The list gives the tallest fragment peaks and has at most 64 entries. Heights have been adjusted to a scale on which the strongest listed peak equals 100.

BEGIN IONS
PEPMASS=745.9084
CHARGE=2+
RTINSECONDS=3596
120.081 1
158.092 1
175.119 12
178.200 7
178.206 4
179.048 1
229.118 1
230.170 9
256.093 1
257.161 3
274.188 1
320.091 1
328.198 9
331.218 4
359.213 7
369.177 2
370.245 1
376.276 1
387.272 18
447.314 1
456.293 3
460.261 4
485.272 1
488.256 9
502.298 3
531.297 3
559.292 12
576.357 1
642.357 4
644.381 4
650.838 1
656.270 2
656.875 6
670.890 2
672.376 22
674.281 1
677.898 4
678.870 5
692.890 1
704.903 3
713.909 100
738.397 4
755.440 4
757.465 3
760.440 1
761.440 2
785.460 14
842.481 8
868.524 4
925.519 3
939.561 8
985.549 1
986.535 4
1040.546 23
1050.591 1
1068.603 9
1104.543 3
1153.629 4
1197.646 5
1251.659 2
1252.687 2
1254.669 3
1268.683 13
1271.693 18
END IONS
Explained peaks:
175.119  y1
274.188  y2
387.272  y3
502.298  y4
359.213  b1
488.256  b2
559.292  b3
672.376  b4
785.460  b5
842.481  b6
1104.543  b8
158.092  y1-17
257.161  y2-17
370.245  y3-17
485.272  y4-17
642.357  y6-64
755.440  y7-64
868.524  y8-64
939.561  y9-64
985.549  y9-18
986.535  y9-17
1068.603  y10-64
925.519  b7-64
1040.546  b8-64
1153.629  b9-64
331.218  a1
460.261  a2
531.297  a3
644.381  a4
757.465  a5
713.909  precursor-64^2
320.091  int. GM[Oxidation]D
230.170  tag ion
Proposed peptide: [TMT6plex]-EEALLGM[Oxidation]DLVR, confident, 99%
Modifications: a TMT 6/10/11-plex tag on the N-terminus and oxidation on M7 | Elemental formula: C61[13C]4H112N15[15N]O21S | Calculated monoisotopic mass: 1489.8013 Da | Explained intensity: 74% | Backbone bonds with an ion: 10 of 10 | Protein match: Secernin-3 (Scrn3, Q3TMH2) | Protein positions: 104-114 | Neutral mass: 1489.802 Da | Residues whose order the peaks leave open: none

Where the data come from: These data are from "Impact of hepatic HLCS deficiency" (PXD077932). Species sampled: Mus musculus. Sample conditions: run type: fraction series; material: liver; genotype: Hlcs floxed; time: 24 h fasted; tmt mix: eGFP-injected control and iCre-injected Hlcs liver knockout; fraction: 20. The proteins underwent trypsin digestion. These are HCD spectra acquired on Orbitrap Fusion Lumos.